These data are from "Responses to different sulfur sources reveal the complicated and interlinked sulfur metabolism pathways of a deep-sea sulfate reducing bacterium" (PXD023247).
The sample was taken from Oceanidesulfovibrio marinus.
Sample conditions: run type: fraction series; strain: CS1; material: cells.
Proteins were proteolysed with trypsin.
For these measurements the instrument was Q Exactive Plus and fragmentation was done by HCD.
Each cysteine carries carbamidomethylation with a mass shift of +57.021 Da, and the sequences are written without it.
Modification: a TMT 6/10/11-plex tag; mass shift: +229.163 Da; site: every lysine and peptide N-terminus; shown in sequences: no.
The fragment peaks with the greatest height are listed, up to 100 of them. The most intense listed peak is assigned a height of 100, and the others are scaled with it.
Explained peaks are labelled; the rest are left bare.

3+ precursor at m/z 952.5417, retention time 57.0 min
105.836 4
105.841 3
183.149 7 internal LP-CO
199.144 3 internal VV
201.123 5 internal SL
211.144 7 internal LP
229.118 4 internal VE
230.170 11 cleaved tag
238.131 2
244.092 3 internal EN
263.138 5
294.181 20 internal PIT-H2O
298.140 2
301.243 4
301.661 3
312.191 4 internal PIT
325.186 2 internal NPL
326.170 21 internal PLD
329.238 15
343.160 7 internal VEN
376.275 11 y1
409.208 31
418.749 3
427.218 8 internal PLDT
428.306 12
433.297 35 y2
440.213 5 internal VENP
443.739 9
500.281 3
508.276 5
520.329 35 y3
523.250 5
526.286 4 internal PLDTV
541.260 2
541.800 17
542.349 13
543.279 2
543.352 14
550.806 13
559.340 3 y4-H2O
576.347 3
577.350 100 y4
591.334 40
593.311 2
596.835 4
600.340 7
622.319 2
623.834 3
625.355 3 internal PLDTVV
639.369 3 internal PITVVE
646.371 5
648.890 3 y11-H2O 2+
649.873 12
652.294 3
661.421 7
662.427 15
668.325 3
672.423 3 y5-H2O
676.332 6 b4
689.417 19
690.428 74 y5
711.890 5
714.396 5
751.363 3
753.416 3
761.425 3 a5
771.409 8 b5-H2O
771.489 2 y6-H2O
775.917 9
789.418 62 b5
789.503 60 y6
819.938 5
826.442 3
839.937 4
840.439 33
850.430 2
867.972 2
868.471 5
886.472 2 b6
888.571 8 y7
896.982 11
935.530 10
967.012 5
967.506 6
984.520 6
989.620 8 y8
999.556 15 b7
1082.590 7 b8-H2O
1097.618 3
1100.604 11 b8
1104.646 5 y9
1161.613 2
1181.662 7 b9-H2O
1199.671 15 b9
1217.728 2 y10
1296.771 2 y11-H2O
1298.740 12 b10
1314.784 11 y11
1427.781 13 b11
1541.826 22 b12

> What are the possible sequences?
EETSLPITVVENPLDTVVLGSGK
Est. probability: 0.99

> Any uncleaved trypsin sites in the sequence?
There are none.

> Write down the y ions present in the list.
y1, y2, y3, y4, y5, y6, y7, y8, y9, y10 and y11.